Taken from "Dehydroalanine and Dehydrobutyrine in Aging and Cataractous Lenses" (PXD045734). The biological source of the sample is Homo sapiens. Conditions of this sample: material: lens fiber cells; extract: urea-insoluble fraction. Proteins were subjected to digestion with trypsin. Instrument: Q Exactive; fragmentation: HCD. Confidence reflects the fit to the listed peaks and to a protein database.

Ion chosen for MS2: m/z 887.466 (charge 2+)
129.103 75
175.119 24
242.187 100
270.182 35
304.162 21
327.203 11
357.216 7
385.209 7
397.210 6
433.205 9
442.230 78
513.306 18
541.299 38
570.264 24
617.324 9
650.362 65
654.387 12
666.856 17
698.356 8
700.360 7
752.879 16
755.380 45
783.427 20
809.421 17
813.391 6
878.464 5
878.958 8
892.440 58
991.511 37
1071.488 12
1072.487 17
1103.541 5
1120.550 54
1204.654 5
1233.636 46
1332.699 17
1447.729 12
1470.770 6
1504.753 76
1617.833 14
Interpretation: [Carbamidomethyl]-VLGDVIEVHGKHEER (prob. 0.90)
Bonds covered: 14 of 14
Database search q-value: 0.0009
Taxon: Homo sapiens
Residues whose order the peaks leave open: none
Peaks accounted for:
- a1, 129.10
- y1, 175.12
- a2, 242.19
- b2, 270.18
- y2, 304.16
- b3, 327.20
- LGDV internal, 385.21
- y3, 433.21
- b4, 442.23
- a5, 513.31
- b5, 541.30
- y4, 570.26
- y10(2+), 617.32
- b6, 654.39
- y11(2+), 666.86
- y5, 698.36
- y13(2+), 752.88
- y6, 755.38
- b7, 783.43
- y14(2+), 809.42
- p-H2O(2+), 878.46
- p-NH3(2+), 878.96
- y7, 892.44
- y8, 991.51
- y9, 1120.55
- y10, 1233.64
- y11, 1332.70
- y12, 1447.73
- b13, 1470.77
- y13, 1504.75
- y14, 1617.83